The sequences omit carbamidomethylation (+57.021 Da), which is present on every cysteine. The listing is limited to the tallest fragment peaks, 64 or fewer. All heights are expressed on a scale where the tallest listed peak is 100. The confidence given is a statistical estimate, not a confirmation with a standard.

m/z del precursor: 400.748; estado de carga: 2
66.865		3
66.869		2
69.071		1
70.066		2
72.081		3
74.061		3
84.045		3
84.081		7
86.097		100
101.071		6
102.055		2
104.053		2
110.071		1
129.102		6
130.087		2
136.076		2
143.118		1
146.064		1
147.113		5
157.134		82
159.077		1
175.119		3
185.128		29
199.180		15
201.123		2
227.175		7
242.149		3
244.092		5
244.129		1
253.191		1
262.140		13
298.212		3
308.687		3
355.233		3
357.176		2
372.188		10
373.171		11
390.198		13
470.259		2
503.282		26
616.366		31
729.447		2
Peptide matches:
1. ALIIQDK: 0.99
Molecular formula: C36H65N9O11; Backbone bonds with an ion: 6 of 6; From protein: Ribosomal protein L5 (GL50803_0017395, E2RU47); Precursor neutral mass: 799.481 Da; Stretches of unproven order: none
Marked peaks: 147.113 = y_1, 262.140 = y_2, 390.198 = y_3, 503.282 = y_4, 616.366 = y_5, 308.687 = y_5^2, 729.447 = y_6, 185.128 = b_2, 298.212 = b_3, 129.102 = y_1-H2O, 130.087 = y_1-NH3, 244.129 = y_2-H2O, 372.188 = y_3-H2O, 373.171 = y_3-NH3, 157.134 = a_2, 199.180 = internal LI-CO, 227.175 = internal LI, 242.149 = internal IQ, 244.092 = internal QD, 355.233 = internal IIQ, 357.176 = internal IQD, 470.259 = internal IIQD, 84.045 = immonium Q-NH3, 84.081 = immonium K-NH3, 86.097 = immonium L/I, 101.071 = immonium Q

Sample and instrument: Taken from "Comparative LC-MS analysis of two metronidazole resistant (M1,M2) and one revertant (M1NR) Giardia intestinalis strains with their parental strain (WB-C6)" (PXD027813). The biological material was derived from Giardia lamblia ATCC 50803. Conditions of this sample: material: trophozoite cells; medium: TYI-S-33; strain: WB-C6; genotype: parental, metronidazole sensitive. The protease used was trypsin. Fragmentation was carried out by HCD, with Q Exactive Plus as the instrument.